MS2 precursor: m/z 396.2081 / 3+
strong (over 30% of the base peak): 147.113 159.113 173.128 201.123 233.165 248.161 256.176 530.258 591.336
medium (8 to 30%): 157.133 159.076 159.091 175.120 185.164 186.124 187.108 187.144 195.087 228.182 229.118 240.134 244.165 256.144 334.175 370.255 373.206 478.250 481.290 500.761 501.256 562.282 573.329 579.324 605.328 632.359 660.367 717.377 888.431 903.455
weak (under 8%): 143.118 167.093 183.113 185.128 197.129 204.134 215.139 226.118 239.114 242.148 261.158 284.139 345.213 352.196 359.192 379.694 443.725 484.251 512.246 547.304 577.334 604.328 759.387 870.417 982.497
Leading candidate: SVPWSEKPEK
Assignment confidence: 0.98
Bond coverage: 5 of 9 | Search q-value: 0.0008 | Taxon: Caenorhabditis elegans | Observed mass: 1185.602 Da
Fragment annotation:
* 147.113 = y1
* 373.206 = y3
* 717.377 = y6
* 359.192 = y6(2+)
* 903.455 = y7
* 500.761 = y8(2+)
* 334.175 = y8(3+)
* 187.108 = b2
* 242.148 = y4-H2O(2+)
* 982.497 = y8-H2O
* 512.246 = b9-NH3(2+)
* 159.113 = a2
* 159.091 = immonium W

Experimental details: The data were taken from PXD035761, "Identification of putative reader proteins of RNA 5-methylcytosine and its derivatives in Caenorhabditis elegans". The material is from Caenorhabditis elegans. RNA pulldown study to find proteins that read 5-methylcytosine (m5C) and its oxidised derivatives (hm5C, hm5Cm, f5C) in C. elegans. Biotinylated RNA baits carrying modified cytosines in single-strand, double-strand and loop contexts were incubated with whole-worm lysates from gravid adults, with beads-only and unmodified-C baits as controls, in biological triplicate. Experimental condition: material: whole worm lysate, RNA bait pulldown; time: gravid adult; medium: NGM plates with E. coli HB101. Digestion protease: trypsin. Instrument | Q Exactive. Fragment peaks have been charge-reduced to 1+ wherever their charge could be determined.